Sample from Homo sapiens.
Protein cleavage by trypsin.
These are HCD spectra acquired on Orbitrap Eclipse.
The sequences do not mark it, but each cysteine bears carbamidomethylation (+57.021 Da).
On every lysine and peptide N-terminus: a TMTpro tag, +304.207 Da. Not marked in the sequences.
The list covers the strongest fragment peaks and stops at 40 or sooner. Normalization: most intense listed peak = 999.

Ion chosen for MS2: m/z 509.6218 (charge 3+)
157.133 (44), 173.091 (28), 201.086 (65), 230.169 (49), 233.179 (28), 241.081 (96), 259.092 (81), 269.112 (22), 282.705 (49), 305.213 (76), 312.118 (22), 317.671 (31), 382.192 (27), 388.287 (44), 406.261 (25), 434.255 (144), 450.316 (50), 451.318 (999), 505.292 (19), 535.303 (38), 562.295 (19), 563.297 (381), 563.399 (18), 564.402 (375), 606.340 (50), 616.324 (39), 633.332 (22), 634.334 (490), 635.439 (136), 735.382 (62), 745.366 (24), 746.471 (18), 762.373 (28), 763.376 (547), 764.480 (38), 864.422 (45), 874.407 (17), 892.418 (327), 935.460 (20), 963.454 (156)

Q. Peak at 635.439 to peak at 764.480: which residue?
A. The interval measures 129.041 and matches glutamate (E), residue mass 129.043.

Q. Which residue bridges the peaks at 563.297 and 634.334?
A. The observed gap, 71.037, agrees with the residue mass of alanine (A), 71.037.

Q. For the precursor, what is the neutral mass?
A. 1525.844 Da, i.e. (m/z − 1.00728) × 3.

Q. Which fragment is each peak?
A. y1 451.318, y2 564.402, y2(2+) 282.705, y3 635.439, y4 764.480, b1 434.255, b2 563.297, b3 634.334, b4 763.376, b5 892.418, b6 963.454, y4-H2O 746.471, b3-H2O 616.324, b4-H2O 745.366, b5-H2O 874.407, a1 406.261, a2 535.303, a3 606.340, a4 735.382, a5 864.422, a6 935.460, internal EA-CO 173.091, internal EA 201.086, internal EE-H2O 241.081, internal EE 259.092, tag ion 305.213

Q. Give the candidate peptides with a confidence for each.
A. EEAEEALK
Estimated probability: 99%